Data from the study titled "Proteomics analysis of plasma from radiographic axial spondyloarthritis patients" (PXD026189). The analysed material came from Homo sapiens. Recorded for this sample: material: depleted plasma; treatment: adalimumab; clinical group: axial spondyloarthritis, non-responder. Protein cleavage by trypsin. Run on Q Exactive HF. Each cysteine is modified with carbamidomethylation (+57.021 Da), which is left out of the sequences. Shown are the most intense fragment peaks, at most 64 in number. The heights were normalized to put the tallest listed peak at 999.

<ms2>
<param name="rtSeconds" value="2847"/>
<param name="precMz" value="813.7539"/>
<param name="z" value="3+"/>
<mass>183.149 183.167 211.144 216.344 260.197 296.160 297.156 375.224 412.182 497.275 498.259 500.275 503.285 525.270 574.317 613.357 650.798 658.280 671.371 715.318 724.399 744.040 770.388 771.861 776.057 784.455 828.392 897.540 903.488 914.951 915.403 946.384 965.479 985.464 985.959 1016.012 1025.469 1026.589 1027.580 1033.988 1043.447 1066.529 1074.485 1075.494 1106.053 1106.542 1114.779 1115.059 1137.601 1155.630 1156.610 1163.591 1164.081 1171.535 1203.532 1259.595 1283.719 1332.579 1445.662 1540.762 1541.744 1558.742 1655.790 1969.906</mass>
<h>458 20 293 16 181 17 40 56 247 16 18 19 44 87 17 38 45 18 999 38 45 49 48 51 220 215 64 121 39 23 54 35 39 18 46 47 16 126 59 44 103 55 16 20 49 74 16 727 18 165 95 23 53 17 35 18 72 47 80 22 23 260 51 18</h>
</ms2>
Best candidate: LPPTTTCQ[+0.9840]QQKEELLPAQDIK (35%); or LPPTTTCQQ[+0.9840]QKEELLPAQDIK (35%); or LPPTTTCQQQ[+0.9840]KEELLPAQDIK (25%)
Too few site-determining ions to place the modification firmly.
From protein: Complement factor B (CFB, P00751) | Position in protein: 609-629 | Precursor neutral mass: 2438.240 Da
Fragment assignments for the leading candidate: [(183.15, "a2"), (211.14, "b2"), (260.20, "y2"), (296.16, "internal PPT"), (297.16, "internal PAQ"), (375.22, "y3"), (412.18, "internal PAQD"), (498.26, "internal PPTTT"), (503.29, "y4"), (525.27, "internal PAQDI"), (574.32, "y5"), (671.37, "y6"), (771.86, "b13 2+"), (776.06, "y20 3+"), (784.46, "y7"), (828.39, "b14 2+"), (897.54, "y8"), (914.95, "y15 2+"), (965.48, "y16 2+"), (1016.01, "y17 2+"), (1026.59, "y9"), (1066.53, "y18 2+"), (1106.05, "y19-H2O 2+"), (1106.54, "y19-NH3 2+"), (1115.06, "y19 2+"), (1137.60, "y10-H2O"), (1155.63, "y10"), (1163.59, "y20 2+"), (1283.72, "y11"), (1655.79, "b14")]